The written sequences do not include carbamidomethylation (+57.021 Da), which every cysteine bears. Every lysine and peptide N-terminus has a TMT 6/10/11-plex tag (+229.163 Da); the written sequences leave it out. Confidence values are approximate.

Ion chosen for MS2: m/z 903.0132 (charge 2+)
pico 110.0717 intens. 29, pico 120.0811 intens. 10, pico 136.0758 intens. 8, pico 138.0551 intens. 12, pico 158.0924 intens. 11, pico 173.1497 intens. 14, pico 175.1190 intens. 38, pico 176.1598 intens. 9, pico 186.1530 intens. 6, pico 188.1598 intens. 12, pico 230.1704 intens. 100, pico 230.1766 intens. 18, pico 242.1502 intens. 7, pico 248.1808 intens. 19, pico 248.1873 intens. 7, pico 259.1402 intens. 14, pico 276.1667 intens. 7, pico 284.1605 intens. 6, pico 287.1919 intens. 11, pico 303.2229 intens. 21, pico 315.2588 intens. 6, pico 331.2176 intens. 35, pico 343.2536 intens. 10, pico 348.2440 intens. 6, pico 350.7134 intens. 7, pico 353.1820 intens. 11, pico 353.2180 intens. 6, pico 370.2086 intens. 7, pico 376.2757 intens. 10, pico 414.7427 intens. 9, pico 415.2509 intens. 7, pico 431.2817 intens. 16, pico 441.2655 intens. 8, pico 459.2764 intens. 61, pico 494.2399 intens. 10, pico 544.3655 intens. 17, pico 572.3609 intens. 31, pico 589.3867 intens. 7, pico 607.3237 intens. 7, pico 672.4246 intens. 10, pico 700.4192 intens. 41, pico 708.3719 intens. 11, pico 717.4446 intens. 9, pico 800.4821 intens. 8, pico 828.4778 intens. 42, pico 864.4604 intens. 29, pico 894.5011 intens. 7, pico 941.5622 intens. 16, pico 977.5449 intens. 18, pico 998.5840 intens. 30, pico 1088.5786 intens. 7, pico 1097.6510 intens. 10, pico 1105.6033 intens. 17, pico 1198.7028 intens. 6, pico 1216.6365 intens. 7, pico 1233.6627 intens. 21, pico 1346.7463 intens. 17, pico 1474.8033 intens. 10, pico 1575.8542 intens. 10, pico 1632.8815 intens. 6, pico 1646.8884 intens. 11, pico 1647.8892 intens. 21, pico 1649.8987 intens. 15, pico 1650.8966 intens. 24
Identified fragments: y1 +R = 175.1190; y2 +T = 276.1667; y4 +SM = 494.2399; y5 +L = 607.3237; y6 +T = 708.3719; y8 +GV = 864.4604; y9 +L = 977.5449; y10 +Q = 1105.6033; y11 +Q = 1233.6627; y12 +L = 1346.7463; y13 +Q = 1474.8033; b1 +T = 331.2176; b2 +Q = 459.2764; b3 +L = 572.3609; b4 +Q = 700.4192; b5 +Q = 828.4778; b6 +L = 941.5622; b7 +G = 998.5840; b8 +V = 1097.6510; b9 +T = 1198.7028; y1-NH3 = 158.0924; y2-NH3 = 259.1402; y10-NH3 = 1088.5786; y11-NH3 = 1216.6365; b2-H2O = 441.2655; a1 = 303.2229; a2 = 431.2817; a3 = 544.3655; a4 = 672.4246; a5 = 800.4821; precursor-NH3++ = 894.5011; internal QL = 242.1502; internal QLQ = 370.2086; intact tag = 230.1704
First choice: TQLQQLGVTLSMTR, probability 99%
Mods: only the fixed ones | Elemental formula: C74[13C]4H138N21[15N]O24S | Share of listed intensity explained: 68% | Bond coverage: 12 of 13 | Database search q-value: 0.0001

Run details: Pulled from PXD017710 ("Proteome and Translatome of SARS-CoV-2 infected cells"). The sample under study is from Homo sapiens. Experimental condition: run type: fraction series; material: cells; fraction: 8. The sample was digested using trypsin. Acquisition details: instrument Q Exactive HF, fragmentation HCD.